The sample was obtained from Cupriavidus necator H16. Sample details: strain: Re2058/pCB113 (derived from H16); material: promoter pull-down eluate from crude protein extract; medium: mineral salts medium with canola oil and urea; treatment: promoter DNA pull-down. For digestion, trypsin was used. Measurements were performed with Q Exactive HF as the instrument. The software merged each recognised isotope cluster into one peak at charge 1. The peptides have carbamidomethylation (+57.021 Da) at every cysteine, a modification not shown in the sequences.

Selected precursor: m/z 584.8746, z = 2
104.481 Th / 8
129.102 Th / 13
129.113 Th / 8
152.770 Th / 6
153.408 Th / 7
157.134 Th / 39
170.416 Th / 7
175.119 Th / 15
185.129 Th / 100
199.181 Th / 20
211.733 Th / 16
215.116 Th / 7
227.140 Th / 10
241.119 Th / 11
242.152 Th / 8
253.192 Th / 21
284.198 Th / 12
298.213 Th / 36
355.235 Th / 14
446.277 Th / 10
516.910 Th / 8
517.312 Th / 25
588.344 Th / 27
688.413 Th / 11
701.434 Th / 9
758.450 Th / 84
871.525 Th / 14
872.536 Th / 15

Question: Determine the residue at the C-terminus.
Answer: Arginine, R.

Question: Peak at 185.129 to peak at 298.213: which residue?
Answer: It works out to 113.084, which fits leucine or isoleucine (L/I) (residue mass 113.084).

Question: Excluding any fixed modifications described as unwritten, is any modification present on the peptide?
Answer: The answer is no.

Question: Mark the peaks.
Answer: b2+ (185.129), y8+ (758.450), a2+ (157.134), b3+ (298.213), y6+ (588.344), y5+ (517.312), y1+ (175.119), y9+ isotope (872.536), int(ALLG) (355.235), y9+ (871.525), int(LLG) (284.198), y4+ (446.277), y7+ (701.434), int(GLA) (242.152), imm(R) (129.113), y2-NH3+ (215.116)

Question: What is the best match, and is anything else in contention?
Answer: LALLGLAATLGR
Probability: 99%
Lower-ranked matches: none

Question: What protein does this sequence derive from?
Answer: RsmB/NOP family class I SAM-dependent RNA methyltransferase (sun1, Q0K7A5), residues 120 to 131.

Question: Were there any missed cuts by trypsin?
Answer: None were missed.

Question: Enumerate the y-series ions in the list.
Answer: y1, y4, y5, y6, y7, y8 and y9.